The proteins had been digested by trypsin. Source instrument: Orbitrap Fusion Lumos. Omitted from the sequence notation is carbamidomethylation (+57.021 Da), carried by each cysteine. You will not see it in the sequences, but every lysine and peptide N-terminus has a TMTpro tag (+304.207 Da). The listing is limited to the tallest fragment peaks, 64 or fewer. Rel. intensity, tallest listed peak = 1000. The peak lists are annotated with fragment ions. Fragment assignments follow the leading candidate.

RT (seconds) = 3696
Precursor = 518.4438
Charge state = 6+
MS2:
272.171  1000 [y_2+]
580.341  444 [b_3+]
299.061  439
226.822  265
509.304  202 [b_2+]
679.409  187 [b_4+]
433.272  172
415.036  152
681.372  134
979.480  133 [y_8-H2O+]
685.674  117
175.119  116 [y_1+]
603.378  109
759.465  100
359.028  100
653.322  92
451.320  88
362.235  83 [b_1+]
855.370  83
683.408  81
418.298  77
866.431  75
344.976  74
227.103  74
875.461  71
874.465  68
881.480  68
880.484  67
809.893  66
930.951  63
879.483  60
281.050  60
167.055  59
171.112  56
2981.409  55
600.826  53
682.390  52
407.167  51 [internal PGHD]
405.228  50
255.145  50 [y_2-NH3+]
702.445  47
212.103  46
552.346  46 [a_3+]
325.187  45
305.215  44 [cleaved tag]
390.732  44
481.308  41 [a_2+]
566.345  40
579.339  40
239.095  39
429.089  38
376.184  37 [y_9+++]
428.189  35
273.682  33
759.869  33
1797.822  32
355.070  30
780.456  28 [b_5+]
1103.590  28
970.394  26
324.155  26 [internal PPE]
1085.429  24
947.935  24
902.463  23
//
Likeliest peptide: GFAVTPPELTKDDERYPGHDPR
Assignment confidence: 90%
Modified residues: only the fixed ones
Chemical formula: C126[13C]14H215N33[15N]4O42
Theoretical neutral mass: 3104.6176 Da
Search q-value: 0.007
Neutral mass: 3104.619 Da
Residues whose order the peaks leave open: P6-D13, E14-D20